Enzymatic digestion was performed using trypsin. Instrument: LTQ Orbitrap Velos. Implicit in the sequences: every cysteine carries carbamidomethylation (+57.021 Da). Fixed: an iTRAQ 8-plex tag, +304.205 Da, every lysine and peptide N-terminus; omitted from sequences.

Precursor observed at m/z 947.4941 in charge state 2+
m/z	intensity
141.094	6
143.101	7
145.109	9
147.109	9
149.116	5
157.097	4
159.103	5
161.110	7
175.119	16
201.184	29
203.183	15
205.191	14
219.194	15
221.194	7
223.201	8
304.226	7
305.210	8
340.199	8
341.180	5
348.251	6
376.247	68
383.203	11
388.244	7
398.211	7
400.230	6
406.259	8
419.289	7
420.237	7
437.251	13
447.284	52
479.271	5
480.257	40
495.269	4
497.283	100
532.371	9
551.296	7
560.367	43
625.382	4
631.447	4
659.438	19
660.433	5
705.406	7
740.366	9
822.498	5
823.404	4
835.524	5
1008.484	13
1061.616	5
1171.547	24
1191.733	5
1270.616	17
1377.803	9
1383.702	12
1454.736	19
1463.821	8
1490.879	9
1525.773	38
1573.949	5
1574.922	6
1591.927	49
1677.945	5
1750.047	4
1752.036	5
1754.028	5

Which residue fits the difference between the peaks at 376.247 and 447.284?
The separation is 71.037, consistent with alanine (A) at residue mass 71.037.

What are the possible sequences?
AALVYGQM[Oxidation]NEPPGAR - high, 99%

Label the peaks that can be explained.
175.12: y1
305.21: tag ion
348.25: a1
376.25: b1
383.20: y4-17
400.23: y4
419.29: a2
447.28: b2
480.26: y5-17
497.28: y5
532.37: a3
560.37: b3
631.45: a4
659.44: b4
740.37: y7
822.50: b5
823.40: y8-64
1008.48: y10-64
1171.55: y11-64
1270.62: y12-64
1383.70: y13-64
1454.74: y14-64

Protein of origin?
ATP synthase subunit beta (atpB, B7FS46), residues 241 to 255.